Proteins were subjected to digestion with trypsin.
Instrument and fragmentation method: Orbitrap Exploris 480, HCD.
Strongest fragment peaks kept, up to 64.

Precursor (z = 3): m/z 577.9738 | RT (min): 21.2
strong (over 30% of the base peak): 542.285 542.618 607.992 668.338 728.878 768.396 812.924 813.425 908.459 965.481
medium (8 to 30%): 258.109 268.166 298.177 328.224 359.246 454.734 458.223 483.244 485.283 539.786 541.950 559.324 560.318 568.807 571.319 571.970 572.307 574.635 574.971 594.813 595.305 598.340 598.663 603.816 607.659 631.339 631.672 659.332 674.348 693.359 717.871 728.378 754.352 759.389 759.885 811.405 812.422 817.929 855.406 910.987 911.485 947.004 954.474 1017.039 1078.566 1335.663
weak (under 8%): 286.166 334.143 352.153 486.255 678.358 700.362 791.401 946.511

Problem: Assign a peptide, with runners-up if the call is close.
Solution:
* PVTVEQLGPHDAEALR: confident, 99%

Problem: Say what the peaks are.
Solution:
m/z 258.109: int(EQ)
m/z 268.166: int(LGP)
m/z 298.177: b3+
m/z 454.734: y8++
m/z 458.223: int(TVEQ)
m/z 483.244: y9++
m/z 539.786: y10++
m/z 559.324: y5+
m/z 571.970: precursor-H2O+++
m/z 572.307: precursor-H2O+++ isotope
m/z 594.813: y11-H2O++
m/z 595.305: y11-NH3++
m/z 603.816: y11++
m/z 659.332: y12-H2O++
m/z 668.338: y12++
m/z 674.348: y6+
m/z 717.871: y13++
m/z 759.389: y14-H2O++
m/z 759.885: y14-NH3++
m/z 768.396: y14++
m/z 811.405: y7+
m/z 817.929: y15++
m/z 908.459: y8+
m/z 965.481: y9+
m/z 1078.566: y10+
m/z 1335.663: y12+

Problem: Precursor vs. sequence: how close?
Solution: +2.6 ppm, based on a calculated m/z of 577.9723.

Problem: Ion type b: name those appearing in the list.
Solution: b3.